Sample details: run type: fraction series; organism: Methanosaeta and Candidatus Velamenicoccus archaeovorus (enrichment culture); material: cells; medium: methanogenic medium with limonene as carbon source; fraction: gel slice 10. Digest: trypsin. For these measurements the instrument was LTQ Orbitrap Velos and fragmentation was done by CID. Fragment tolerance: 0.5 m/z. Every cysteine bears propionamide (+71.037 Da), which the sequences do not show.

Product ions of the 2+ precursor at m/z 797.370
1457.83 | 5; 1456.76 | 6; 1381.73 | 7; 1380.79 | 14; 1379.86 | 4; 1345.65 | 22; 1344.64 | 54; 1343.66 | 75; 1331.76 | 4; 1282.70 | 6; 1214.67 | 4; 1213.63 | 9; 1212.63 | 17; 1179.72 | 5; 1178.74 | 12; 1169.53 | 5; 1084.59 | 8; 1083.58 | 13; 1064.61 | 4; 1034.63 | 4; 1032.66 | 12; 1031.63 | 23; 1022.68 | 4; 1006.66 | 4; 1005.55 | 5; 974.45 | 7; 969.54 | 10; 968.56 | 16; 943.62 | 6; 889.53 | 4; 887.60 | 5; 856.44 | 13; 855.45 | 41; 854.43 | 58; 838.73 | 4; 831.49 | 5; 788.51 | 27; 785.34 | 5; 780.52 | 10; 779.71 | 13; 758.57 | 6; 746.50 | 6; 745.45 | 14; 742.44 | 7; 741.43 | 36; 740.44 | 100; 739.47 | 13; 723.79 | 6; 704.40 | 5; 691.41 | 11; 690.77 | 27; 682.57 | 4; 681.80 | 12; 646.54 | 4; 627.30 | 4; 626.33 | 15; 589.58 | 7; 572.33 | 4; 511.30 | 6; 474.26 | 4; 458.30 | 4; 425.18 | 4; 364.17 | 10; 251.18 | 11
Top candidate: HIMEDIDPAFYSR
Match probability: 0.99
Other possibilities: none found
Elemental formula: C71H104N18O22S; Monoisotopic mass: 1592.7293 Da; Intensity explained: 64%; Measured neutral mass: 1592.725 Da; Residues whose order the peaks leave open: P8-A9, Y11-R13
Assignments:
ion	m/z
y6	740.44
y11	1343.66
b7	854.43
y11 M+1	1344.64
y7	855.45
y6 M+1	741.43
precursor-H2O(2+)	788.51
y10	1212.63
y8	968.56
b5	626.33
y7 M+1	856.44
y9	1083.58
b6	739.47
b2	251.18
y8 M+1	969.54
b3-H2O	364.17
y10 M+1	1213.63
y9 M+1	1084.59
b4	511.30
y12	1456.76
y12 M+1	1457.83
b10	1169.53
y3	425.18
b5 M+1	627.30
y4	572.33